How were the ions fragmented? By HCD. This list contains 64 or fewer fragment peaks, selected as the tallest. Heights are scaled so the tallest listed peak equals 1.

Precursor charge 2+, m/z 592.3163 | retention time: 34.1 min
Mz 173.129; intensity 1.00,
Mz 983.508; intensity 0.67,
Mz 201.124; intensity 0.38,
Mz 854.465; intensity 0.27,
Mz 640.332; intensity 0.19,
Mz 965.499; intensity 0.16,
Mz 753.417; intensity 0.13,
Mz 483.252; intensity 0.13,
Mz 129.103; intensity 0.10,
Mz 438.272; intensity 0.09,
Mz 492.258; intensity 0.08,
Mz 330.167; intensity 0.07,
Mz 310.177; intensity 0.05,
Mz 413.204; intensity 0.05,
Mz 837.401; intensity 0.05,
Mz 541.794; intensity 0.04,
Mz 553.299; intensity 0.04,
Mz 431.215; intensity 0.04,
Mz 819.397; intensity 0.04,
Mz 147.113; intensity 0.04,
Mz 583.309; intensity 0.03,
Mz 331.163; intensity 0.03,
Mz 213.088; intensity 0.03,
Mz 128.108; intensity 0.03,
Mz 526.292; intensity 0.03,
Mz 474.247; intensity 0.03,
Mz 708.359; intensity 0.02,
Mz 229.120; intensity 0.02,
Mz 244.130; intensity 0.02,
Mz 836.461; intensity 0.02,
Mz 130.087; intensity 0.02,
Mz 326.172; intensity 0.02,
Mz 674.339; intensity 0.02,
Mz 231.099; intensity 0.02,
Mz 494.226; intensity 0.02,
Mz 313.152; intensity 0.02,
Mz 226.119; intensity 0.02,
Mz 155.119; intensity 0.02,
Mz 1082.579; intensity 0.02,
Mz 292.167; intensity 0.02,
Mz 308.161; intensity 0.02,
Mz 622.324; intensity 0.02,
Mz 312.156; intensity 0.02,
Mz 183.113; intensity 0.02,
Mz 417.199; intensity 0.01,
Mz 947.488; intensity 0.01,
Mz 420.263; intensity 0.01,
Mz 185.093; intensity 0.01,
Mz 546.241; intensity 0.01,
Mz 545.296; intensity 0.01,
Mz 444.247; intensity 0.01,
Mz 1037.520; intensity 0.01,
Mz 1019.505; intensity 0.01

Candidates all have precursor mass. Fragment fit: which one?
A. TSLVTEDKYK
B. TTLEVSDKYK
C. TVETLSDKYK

TVETLSDKYK, option C.

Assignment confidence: 99%
Interpreted peaks: y1-H2O+ = 129.10, y1-NH3+ = 130.09, y1+ = 147.11, a2+ = 173.13, b2-H2O+ = 183.11, b2+ = 201.12, ET-H2O internal = 213.09, VE internal = 229.12, ET internal = 231.10, DK internal = 244.13, y2-H2O+ = 292.17, y2+ = 310.18, b3-H2O+ = 312.16, SDK-H2O internal = 313.15, b3+ = 330.17, SDK internal = 331.16, b4-H2O+ = 413.20, TLSD internal = 417.20, y3-H2O+ = 420.26, b4+ = 431.22, y3+ = 438.27, LSDK internal = 444.25, y8-H2O++ = 483.25, y8++ = 492.26, SDKY internal = 494.23, b5-H2O+ = 526.29, y9++ = 541.79, y4+ = 553.30, precursor-H2O++ = 583.31, y5-H2O+ = 622.32, y5+ = 640.33, y6+ = 753.42, y7-H2O+ = 836.46, y7+ = 854.47, y8-H2O+ = 965.50, y8+ = 983.51, b9-H2O+ = 1019.51, b9+ = 1037.52, y9+ = 1082.58